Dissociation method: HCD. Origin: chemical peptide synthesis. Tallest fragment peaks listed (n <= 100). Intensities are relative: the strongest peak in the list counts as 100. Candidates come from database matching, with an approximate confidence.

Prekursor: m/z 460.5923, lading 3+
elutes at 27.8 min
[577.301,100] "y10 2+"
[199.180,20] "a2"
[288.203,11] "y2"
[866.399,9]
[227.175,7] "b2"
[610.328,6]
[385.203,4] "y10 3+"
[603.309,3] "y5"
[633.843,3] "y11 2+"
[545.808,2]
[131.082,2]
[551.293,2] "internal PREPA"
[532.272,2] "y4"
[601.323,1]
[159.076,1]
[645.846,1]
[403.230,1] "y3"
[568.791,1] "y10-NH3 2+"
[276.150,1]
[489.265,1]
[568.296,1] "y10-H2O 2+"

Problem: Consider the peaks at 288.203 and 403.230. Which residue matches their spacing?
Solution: The gap amounts to 115.027; the matching residue is aspartate (D) at residue mass 115.027.

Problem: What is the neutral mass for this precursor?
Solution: Mass (neutral) 1378.755 Da, computed as (m/z − 1.00728) × 3.

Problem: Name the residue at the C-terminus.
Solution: R, that is, arginine.

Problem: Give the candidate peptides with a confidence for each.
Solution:
* LLPREPAAEDLR [0.99]